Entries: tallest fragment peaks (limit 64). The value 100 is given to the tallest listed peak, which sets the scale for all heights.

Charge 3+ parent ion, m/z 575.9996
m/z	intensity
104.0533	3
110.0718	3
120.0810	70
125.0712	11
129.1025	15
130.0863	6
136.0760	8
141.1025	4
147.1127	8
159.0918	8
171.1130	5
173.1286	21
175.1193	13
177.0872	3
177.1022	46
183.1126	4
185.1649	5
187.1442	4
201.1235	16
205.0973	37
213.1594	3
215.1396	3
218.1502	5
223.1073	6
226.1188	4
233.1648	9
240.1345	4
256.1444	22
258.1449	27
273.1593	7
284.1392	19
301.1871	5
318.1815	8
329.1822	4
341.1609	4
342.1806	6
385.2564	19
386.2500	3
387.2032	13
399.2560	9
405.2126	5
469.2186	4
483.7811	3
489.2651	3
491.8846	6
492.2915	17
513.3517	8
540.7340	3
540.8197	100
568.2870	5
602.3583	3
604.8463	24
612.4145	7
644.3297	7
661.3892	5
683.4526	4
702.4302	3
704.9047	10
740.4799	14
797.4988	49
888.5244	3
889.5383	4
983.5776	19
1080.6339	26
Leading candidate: GFISLGAPWGGAVKPIR (confidence 50%); else GFISLGAPWGGAVKPLR (confidence 50%)
Mass alone cannot separate the I and L versions.
Precursor neutral mass: 1724.977 Da
Labelled peaks, assuming the first:
104.0533	3	?
110.0718	3	?
120.0810	70	F immonium
125.0712	11	?
129.1025	15	?
130.0863	6	?
136.0760	8	?
141.1025	4	?
147.1127	8	?
159.0918	8	W immonium
171.1130	5	internal-LG
173.1286	21	internal-IS-CO
175.1193	13	y1
177.0872	3	?
177.1022	46	a2
183.1126	4	internal-IS-H2O
185.1649	5	?
187.1442	4	?
201.1235	16	internal-IS
205.0973	37	b2
213.1594	3	?
215.1396	3	?
218.1502	5	?
223.1073	6	?
226.1188	4	internal-GAP
233.1648	9	?
240.1345	4	internal-SLG-H2O
256.1444	22	internal-PW-CO
258.1449	27	internal-SLG
273.1593	7	?
284.1392	19	internal-PW
301.1871	5	?
318.1815	8	b3
329.1822	4	internal-SLGA
341.1609	4	internal-PWG
342.1806	6	?
385.2564	19	y3
386.2500	3	?
387.2032	13	b4-H2O
399.2560	9	y8²⁺
405.2126	5	b4
469.2186	4	internal-PWGGA
483.7811	3	y9-NH3²⁺
489.2651	3	?
491.8846	6	?
492.2915	17	y9²⁺
513.3517	8	y4
540.7340	3	?
540.8197	100	y10²⁺
568.2870	5	internal-PWGGAV
602.3583	3	?
604.8463	24	y12²⁺
612.4145	7	y5
644.3297	7	?
661.3892	5	y13²⁺
683.4526	4	y6
702.4302	3	?
704.9047	10	y14²⁺
740.4799	14	y7
797.4988	49	y8
888.5244	3	?
889.5383	4	?
983.5776	19	y9
1080.6339	26	y10

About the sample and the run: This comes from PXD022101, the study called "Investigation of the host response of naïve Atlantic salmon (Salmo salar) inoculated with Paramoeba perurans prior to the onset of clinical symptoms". Biological source: Salmo salar. Proteolysis was carried out with trypsin. Fragmentation was carried out by HCD, with Q Exactive as the instrument.